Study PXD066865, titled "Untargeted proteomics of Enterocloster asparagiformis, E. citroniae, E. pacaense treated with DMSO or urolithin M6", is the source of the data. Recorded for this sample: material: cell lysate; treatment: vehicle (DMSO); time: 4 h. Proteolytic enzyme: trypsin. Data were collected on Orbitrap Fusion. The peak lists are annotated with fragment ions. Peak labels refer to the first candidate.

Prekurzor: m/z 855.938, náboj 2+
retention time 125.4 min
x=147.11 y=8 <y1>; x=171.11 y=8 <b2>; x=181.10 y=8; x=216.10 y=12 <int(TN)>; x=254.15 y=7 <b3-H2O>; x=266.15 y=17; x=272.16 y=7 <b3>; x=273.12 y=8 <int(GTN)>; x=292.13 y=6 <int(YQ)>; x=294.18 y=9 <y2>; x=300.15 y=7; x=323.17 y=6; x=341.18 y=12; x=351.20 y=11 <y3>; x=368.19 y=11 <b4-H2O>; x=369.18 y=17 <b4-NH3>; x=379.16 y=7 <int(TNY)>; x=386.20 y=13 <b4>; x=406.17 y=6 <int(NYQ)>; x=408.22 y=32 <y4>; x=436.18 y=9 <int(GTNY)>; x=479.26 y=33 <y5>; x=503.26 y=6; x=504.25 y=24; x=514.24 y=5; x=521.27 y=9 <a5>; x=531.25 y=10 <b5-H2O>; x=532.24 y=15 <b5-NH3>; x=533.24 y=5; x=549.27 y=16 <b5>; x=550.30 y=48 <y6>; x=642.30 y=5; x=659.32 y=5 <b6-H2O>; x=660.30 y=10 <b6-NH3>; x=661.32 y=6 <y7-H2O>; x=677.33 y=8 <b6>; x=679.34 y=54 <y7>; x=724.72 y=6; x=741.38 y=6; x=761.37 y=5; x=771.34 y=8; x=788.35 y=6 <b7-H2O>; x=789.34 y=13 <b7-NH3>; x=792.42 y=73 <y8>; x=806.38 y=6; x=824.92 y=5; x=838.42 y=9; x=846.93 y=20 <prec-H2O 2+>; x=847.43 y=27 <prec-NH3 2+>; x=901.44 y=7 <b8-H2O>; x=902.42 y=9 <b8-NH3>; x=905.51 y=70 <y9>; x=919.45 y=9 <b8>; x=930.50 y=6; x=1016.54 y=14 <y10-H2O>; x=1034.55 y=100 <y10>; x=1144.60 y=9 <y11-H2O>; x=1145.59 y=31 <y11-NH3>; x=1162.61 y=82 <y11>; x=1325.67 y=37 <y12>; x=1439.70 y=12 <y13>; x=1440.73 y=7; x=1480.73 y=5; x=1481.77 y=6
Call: LGTNYQELLEAAGGFK (50%) or LGTNYQELIEAAGGFK (50%)